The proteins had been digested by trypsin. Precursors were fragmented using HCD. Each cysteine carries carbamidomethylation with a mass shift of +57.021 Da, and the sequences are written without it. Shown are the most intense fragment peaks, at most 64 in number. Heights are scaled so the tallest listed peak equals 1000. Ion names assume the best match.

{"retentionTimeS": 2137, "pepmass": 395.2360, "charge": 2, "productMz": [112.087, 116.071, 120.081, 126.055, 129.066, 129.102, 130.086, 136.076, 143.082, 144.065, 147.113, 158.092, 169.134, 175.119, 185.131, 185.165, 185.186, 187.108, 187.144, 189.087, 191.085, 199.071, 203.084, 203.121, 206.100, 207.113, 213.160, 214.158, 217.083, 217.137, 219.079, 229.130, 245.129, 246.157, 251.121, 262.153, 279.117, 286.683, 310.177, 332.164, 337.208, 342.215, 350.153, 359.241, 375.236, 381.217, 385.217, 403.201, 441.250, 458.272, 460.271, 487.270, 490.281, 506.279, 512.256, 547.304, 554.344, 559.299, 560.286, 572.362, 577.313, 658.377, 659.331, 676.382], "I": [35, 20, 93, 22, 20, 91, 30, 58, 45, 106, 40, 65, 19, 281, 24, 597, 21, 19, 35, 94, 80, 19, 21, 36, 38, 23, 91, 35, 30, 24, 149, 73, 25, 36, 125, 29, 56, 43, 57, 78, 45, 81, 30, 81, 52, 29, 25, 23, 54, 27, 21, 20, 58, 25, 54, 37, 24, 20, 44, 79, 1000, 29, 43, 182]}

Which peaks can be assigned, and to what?
R-NH3 immonium (112.087) | y1-NH3 (158.092) | y1 (175.119) | a2 (185.165) | internal VS (187.108) | internal SM-CO (191.085) | b2 (213.160) | internal SM (219.079) | y2-NH3 (229.130) | y2 (246.157) | internal SML (332.164) | y3-NH3 (342.215) | y3 (359.241) | internal SMLA (403.201) | y4 (490.281) | y5-H2O (559.299) | y5-NH3 (560.286) | y5 (577.313) | y6-H2O (658.377) | y6 (676.382)

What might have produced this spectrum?
LVSMLAR
Posterior probability: 0.99

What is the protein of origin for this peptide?
6-phosphogluconolactonase (PGLS, O95336), residues 50 to 56.

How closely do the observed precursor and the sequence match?
A theoretical m/z of 395.2362 puts the error at -0.5 ppm.

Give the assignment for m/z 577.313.
Identity of m/z 577.313: y5 - the last 5 residues (SMLAR), charge 1+.

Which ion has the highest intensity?
The peak at m/z 577.313 belongs to y5, i.e. the last 5 residues (SMLAR), charge 1+.